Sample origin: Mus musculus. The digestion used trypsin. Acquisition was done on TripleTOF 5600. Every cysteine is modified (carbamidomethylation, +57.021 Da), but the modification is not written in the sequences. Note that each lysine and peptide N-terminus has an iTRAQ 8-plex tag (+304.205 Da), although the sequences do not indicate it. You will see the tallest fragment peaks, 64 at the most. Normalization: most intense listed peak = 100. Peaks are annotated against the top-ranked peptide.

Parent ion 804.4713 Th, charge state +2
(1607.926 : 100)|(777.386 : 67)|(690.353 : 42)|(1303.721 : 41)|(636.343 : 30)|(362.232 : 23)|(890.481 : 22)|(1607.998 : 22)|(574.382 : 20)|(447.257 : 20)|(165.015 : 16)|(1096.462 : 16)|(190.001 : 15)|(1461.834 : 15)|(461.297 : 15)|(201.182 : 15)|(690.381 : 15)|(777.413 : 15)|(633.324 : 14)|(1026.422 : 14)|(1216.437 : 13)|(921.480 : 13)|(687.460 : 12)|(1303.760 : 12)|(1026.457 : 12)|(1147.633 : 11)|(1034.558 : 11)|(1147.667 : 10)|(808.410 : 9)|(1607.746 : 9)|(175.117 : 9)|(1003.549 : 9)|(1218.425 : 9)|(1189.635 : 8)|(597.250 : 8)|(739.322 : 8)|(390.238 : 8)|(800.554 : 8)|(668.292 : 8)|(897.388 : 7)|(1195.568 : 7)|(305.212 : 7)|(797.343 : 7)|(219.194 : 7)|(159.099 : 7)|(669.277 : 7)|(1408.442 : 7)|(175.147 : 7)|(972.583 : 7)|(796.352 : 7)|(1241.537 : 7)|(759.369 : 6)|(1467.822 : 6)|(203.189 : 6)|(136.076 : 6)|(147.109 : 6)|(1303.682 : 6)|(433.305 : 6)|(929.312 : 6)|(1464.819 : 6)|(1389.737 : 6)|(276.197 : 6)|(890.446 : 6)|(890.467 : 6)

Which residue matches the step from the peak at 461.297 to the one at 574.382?
A difference of 113.085 is observed; it matches leucine or isoleucine (L/I), residue mass 113.084.

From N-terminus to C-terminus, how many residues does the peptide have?
The peptide has 12 residues.

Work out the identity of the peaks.
175.117 → y1
636.343 → y5
808.410 → y7
921.480 → y8
1034.558 → y9
1147.633 → y10
362.232 → b1
461.297 → b2
574.382 → b3
687.460 → b4
800.554 → b5
972.583 → b7
1303.721 → b10-NH3
433.305 → a2
1607.926 → parent
136.076 → immonium Y
305.212 → intact tag

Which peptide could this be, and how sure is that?
GVLILGDAYNLR (confidence 0.99)

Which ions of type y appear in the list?
y1, y5, y7, y8, y9 and y10.

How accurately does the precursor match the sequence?
theoretical_mz=804.4747; error=-4.3 ppm.

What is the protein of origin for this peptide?
Squalene monooxygenase (Sqle, P52019), residues 400 to 411.